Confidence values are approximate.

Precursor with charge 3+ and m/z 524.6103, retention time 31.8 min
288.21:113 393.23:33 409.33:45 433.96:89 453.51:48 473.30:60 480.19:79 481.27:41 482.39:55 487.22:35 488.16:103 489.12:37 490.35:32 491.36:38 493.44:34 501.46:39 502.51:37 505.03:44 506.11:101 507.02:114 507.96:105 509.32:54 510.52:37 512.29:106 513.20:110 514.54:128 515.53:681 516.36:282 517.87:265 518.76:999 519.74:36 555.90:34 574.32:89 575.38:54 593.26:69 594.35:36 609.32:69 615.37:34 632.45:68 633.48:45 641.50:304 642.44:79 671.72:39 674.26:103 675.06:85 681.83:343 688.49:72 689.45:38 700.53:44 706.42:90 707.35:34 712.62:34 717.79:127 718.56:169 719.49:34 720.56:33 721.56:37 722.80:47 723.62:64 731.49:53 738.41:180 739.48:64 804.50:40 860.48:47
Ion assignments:
518.76	prec-H2O³⁺
738.41	y6
717.79	y13²⁺
674.26	y12²⁺
706.42	b7
574.32	y10²⁺
433.96	y7²⁺
480.19	y4
593.26	b6
609.32	y5
739.48	y6 isotope
707.35	b7 isotope
Potential peptides:
* HSSLPALKEEAFSR	99%
Modifications: none
Formula: C69H110N20O22
Monoisotopic mass: 1570.8104 Da
Matched intensity: 30%
Backbone bonds with an ion: 8 of 13
Source protein: Homeobox protein Nkx-3.1 (NKX3-1, Q99801)
Residues: 194-207
Order taken from the database: S3-L4, P5-A6, A11-R14

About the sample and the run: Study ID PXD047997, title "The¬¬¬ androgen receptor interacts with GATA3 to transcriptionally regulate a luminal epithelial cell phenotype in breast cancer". The sample was obtained from Homo sapiens. The sample: material: breast cancer cell line chromatin; extract: chromatin immunoprecipitation (RIME). The sample was digested using trypsin. Fragmentation by CID; spectra measured on LTQ Orbitrap Velos. The fragment scans are low resolution (about ±0.5 m/z).